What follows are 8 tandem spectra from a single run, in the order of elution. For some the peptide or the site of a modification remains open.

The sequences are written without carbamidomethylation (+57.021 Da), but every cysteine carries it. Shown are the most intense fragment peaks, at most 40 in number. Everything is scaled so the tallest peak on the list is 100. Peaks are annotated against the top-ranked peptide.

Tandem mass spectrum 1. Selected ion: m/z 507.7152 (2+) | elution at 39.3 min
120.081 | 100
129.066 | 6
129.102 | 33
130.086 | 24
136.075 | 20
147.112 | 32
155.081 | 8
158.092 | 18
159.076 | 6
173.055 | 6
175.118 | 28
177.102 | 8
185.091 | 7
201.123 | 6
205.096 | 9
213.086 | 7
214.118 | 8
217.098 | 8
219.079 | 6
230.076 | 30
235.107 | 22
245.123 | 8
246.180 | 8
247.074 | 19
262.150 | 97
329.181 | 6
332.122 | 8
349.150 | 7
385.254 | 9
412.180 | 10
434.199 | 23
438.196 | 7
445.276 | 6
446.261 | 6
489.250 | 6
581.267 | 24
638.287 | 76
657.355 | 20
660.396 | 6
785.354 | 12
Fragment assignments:
* 175.118 = y1 +R
* 262.150 = y2 +S
* 434.199 = y4 +GD
* 581.267 = y5 +F
* 638.287 = y6 +G
* 785.354 = y7 +F
* 230.076 = b3 +GGN[Deamidated]
* 158.092 = y1-NH3
* 245.123 = y2-NH3
* 173.055 = int GN[Deamidated]
* 177.102 = int FG-CO
* 205.096 = int FG
* 120.081 = immonium F
Top candidate: GGN[Deamidated]FGFGDSR (0.95)
Molecular formula: C43H59N13O16; Mass error: -4.4 ppm; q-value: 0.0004

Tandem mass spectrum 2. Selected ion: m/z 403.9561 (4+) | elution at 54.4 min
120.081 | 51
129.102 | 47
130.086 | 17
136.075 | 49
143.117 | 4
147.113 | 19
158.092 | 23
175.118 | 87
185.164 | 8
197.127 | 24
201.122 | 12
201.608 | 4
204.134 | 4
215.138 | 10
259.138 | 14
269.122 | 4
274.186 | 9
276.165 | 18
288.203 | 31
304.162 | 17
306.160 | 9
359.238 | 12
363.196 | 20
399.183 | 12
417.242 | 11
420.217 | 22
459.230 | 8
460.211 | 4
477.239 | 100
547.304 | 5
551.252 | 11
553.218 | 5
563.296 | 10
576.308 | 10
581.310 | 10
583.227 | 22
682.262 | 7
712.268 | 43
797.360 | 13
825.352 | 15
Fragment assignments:
* 175.118 = y1 +R
* 276.165 = y2 +T
* 363.196 = y3 +S
* 420.217 = y4 +G
* 477.239 = y5 +G
* 576.308 = y6 +V
* 583.227 = b5
* 712.268 = b6 +E
* 825.352 = b7 +I
* 158.092 = y1-NH3
* 259.138 = y2-NH3
* 201.608 = y4-H2O++
* 459.230 = y5-H2O
* 460.211 = y5-NH3
* 797.360 = a7
Top candidate: KSDIDEIVLVGGSTR + an aluminium ion in place of three protons (+23.958 Da) (site open) (0.90)

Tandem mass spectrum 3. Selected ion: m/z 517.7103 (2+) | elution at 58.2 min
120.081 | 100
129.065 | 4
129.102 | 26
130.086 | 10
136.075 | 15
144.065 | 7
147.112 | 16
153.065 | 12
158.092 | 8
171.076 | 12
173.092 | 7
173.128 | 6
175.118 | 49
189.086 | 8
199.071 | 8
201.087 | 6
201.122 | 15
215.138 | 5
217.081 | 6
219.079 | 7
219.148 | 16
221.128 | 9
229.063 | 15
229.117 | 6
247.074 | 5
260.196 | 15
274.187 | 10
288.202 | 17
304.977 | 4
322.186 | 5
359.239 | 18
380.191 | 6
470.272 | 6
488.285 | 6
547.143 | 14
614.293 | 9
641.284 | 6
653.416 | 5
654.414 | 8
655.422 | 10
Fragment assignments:
* 175.118 = y1 +R
* 288.202 = y2 +L
* 359.239 = y3 +A
* 488.285 = y4 +E
* 641.284 = y5 +E[Cation:Al]
* 247.074 = b2 +DM
* 547.143 = b4 +FE[Cation:Al]
* 158.092 = y1-NH3
* 470.272 = y4-H2O
* 229.063 = b2-H2O
* 219.079 = a2
* 173.092 = int EA-CO
* 201.087 = int EA
* 120.081 = immonium F
Top candidate: DMFEEALR, carrying an aluminium ion in place of three protons (+23.958 Da) at an undetermined site (0.90)

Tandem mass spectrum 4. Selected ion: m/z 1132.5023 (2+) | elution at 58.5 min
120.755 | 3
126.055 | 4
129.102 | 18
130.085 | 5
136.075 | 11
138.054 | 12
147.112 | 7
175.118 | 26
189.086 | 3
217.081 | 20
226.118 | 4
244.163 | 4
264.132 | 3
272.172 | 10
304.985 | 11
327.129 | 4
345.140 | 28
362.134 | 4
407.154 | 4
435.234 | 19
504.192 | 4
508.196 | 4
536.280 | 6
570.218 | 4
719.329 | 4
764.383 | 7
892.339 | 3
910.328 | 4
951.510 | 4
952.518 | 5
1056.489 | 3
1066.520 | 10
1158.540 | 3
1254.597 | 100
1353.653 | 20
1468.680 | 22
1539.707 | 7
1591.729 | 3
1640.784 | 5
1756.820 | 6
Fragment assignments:
* 175.118 = y1 +R
* 435.234 = y3 +PY
* 536.280 = y4 +T
* 764.383 = y6 +EV
* 1056.489 = y8 +YE
* 1254.597 = y10 +PT
* 1353.653 = y11 +V
* 1468.680 = y12 +D
* 1539.707 = y13 +A
* 1640.784 = y14 +T
* 217.081 = b2 +SE
* 345.140 = b3 +Q
* 508.196 = b4 +Y
* 910.328 = b8
* 327.129 = b3-H2O
* 892.339 = b8-H2O
* 189.086 = a2
* 407.154 = int QYD
* 136.075 = immonium Y
Top candidate: SEQYDTADVPTYEEVTPYR at M+1 (0.99)
Molecular formula: C99H143N23O38; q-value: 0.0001

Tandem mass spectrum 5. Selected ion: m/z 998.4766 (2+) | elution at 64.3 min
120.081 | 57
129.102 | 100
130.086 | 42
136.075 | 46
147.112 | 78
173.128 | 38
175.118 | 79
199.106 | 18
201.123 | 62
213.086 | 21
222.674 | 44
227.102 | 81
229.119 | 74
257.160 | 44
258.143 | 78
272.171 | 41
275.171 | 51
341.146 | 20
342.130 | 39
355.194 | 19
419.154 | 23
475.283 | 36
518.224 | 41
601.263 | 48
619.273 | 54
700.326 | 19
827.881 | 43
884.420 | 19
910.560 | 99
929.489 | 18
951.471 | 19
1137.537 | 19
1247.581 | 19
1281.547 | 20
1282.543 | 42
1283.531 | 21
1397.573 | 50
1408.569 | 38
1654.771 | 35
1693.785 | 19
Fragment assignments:
* 147.112 = y1 +K
* 275.171 = y2 +Q
* 475.283 = y4 +SI
* 929.489 = y8
* 1137.537 = y10 +GE[Cation:Na]
* 1654.771 = y14
* 827.881 = y14++
* 884.420 = y15++ +L
* 229.119 = b2 +ID
* 1408.569 = b12
* 129.102 = y1-H2O
* 130.086 = y1-NH3
* 257.160 = y2-H2O
* 258.143 = y2-NH3
* 1247.581 = y11-H2O
* 201.123 = a2
* 342.130 = int PDE
* 518.224 = int PEYQ
* 136.075 = immonium Y
Top candidate: IDLPEYQGEPDEISIQK plus a sodium ion in place of a proton (+21.982 Da), site not determined (0.90)

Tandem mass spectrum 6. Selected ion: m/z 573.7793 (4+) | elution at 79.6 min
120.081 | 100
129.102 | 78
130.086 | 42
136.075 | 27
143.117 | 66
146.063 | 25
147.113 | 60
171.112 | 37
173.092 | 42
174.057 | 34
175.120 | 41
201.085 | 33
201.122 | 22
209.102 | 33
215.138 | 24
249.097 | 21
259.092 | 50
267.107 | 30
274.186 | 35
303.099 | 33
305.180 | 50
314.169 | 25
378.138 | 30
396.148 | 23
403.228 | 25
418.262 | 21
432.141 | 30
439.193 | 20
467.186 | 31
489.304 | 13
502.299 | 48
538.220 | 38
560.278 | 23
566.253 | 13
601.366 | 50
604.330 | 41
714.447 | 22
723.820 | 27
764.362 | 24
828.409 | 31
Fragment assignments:
* 147.113 = y1 +K
* 305.180 = y3 +GT
* 418.262 = y4 +I
* 489.304 = y5 +A
* 604.330 = y6 +D
* 828.409 = y15++
* 171.112 = b2 +VA
* 566.253 = b5 +EEH
* 723.820 = b13++
* 129.102 = y1-H2O
* 130.086 = y1-NH3
* 201.122 = y4-NH3++
* 143.117 = a2
* 378.138 = int EEH-H2O
* 396.148 = int EEH
* 467.186 = int AEEH
* 120.081 = immonium F
Top candidate: VAEEHAPSIVFIDEIDAIGTK, carrying a calcium ion in place of two protons (+37.947 Da) at an undetermined site (0.40) / none of these (0.60)

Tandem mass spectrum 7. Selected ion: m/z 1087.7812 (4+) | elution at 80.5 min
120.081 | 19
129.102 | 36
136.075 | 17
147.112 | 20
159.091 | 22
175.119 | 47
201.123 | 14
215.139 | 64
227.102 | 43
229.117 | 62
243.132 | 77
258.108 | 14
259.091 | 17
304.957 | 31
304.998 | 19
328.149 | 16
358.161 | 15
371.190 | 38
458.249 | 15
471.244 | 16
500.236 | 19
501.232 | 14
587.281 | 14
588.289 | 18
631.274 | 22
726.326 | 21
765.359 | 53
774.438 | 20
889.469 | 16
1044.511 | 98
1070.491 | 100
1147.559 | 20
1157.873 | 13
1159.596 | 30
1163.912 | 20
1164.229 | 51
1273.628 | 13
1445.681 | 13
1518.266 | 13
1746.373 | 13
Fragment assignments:
* 175.119 = y1 +R
* 774.438 = y7
* 889.469 = y8 +D
* 1147.559 = y10 +EE
* 1159.596 = y20++
* 1273.628 = y22++ +DI
* 1163.912 = y31+++
* 243.132 = b2 +EI
* 471.244 = b4 +VE
* 726.326 = b7-H2O
* 215.139 = a2
* 328.149 = int PET
* 358.161 = int VEE
Top candidate: EIVEEGSIPETEGSETIDITDEKLDEVLKEEDSASLLQR at M+2 (0.60) / none of these (0.40)

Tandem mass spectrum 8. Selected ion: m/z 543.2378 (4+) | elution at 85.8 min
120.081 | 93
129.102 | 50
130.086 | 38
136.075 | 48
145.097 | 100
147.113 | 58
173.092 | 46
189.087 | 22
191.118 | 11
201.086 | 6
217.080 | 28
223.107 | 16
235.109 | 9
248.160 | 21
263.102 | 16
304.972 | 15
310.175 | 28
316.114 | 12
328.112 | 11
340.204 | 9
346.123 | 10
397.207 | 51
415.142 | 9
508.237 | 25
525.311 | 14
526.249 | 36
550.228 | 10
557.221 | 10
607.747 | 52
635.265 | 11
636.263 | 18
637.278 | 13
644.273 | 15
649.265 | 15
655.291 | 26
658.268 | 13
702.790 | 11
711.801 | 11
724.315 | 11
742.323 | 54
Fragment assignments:
* 147.113 = y1 +K
* 310.175 = y2 +Y
* 397.207 = y3 +S
* 526.249 = y4 +E
* 655.291 = y5 +E
* 742.323 = y6 +S
* 711.801 = y12++
* 173.092 = b2 +TA
* 635.265 = b6
* 129.102 = y1-H2O
* 130.086 = y1-NH3
* 508.237 = y4-H2O
* 637.278 = y5-H2O
* 724.315 = y6-H2O
* 145.097 = a2
* 189.087 = int SE-CO
* 201.086 = int EA
* 217.080 = int SE
* 235.109 = int FD-CO
* 263.102 = int FD
* 316.114 = int DEA
* 328.112 = int SEE-H2O
* 346.123 = int SEE
* 120.081 = immonium F
* 136.075 = immonium Y
Top candidate: TAFDEAIAELDTLSEESYK, carrying a potassium ion in place of a proton (+37.956 Da) at an undetermined site (0.90)

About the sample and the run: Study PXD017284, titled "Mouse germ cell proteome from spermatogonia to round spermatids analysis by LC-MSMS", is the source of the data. The biological material was derived from Mus musculus. Proteomic profiling of mouse male germ cells isolated at nine sub-stages of spermatogenesis, from spermatogonia through meiosis to round spermatids. Each sample's peptides were split into five high-pH fractions and each fraction was analysed three times. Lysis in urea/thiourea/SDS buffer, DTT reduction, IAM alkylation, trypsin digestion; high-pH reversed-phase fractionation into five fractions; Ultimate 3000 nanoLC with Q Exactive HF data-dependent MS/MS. Conditions of this sample: material: male germ cells; fraction: fraction 1. Digestion: trypsin. Mass spectrometer Q Exactive HF, fragmentation HCD.